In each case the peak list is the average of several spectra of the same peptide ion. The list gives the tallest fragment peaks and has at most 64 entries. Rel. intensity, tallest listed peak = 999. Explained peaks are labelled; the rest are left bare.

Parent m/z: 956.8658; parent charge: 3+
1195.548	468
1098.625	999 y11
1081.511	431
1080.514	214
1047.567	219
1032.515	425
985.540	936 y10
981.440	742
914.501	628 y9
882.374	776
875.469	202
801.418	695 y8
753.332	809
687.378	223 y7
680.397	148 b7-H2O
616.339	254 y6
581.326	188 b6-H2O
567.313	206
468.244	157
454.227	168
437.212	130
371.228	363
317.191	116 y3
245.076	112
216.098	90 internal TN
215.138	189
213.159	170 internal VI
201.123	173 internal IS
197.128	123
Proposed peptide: IGDIISVIDGIAFQTNILALNAAVEAAR - 90%
Modified residues: none | Molecular formula: C128H214N34O40 | Matched intensity: 45% | Taxon: Escherichia coli | Order taken from the database: I1-I17, A23-E25, A26-R28

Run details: The sample was sourced from Escherichia coli. Method used for fragmentation: HCD.